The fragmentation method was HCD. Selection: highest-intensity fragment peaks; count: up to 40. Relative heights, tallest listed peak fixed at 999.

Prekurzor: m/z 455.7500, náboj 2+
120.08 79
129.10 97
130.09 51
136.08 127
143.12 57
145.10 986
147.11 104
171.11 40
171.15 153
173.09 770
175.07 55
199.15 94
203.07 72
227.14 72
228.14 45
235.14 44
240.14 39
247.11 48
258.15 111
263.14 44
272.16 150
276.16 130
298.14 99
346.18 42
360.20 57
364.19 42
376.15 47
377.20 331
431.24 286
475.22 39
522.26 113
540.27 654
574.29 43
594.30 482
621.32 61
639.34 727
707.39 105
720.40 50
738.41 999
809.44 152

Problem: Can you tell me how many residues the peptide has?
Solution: 8 residues in total.

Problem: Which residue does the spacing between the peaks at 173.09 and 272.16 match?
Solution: A difference of 99.07 is observed; it matches valine (V), residue mass 99.07.

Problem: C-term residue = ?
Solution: Lysine (K)

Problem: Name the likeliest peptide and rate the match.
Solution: TAVVYTEK (confident, 99%)

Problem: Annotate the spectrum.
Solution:
* 147.11 = y1
* 276.16 = y2
* 377.20 = y3
* 540.27 = y4
* 639.34 = y5
* 738.41 = y6
* 809.44 = y7
* 173.09 = b2
* 272.16 = b3
* 129.10 = y1-H2O
* 130.09 = y1-NH3
* 258.15 = y2-H2O
* 522.26 = y4-H2O
* 621.32 = y5-H2O
* 720.40 = y6-H2O
* 145.10 = a2
* 143.12 = int AV-CO
* 171.11 = int AV
* 171.15 = int VV-CO
* 199.15 = int VV
* 235.14 = int VY-CO
* 263.14 = int VY
* 346.18 = int VYT-H2O
* 364.19 = int VYT
* 136.08 = immonium Y